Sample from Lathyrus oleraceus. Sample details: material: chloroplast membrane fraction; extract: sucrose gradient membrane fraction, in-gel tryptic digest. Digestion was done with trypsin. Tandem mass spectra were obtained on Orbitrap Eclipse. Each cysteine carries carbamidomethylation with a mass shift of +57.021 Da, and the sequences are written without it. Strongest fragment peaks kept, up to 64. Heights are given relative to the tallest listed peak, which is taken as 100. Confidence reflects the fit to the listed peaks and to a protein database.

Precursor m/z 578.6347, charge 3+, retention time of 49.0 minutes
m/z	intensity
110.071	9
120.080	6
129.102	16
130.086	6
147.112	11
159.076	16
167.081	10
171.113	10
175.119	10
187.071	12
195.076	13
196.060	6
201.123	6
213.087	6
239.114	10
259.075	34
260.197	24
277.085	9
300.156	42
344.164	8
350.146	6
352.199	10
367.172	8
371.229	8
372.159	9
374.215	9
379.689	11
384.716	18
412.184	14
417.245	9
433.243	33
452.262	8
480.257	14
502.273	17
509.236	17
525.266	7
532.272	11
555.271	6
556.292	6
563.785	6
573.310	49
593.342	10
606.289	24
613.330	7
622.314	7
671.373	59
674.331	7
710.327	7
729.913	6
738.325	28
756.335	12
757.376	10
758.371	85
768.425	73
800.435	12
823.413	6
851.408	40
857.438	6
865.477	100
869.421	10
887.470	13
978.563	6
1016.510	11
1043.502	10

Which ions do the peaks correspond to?
y1 +K: 147.112
y2 +I: 260.197
y6: 671.373
y7 +P: 768.425
y7^2+: 384.716
y8 +P: 865.477
y8^2+: 433.243
y9 +L: 978.563
b2 +EM[Oxidation]: 277.085
b6: 756.335
b7 +L: 869.421
y1-18: 129.102
y1-17: 130.086
b2-64: 213.087
b2-18: 259.075
b3-18: 372.159
b6-18: 738.325
b7-18: 851.408
int TH: 239.114
int THL: 352.199
int QTH: 367.172
int PAQD: 412.184
int IQTH: 480.257
int PPAQD: 509.236
int PAQDI: 525.266
int PPPAQD: 606.289
immonium H: 110.071

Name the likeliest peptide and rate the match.
EM[Oxidation]IQTHLPPPAQDIK - 0.99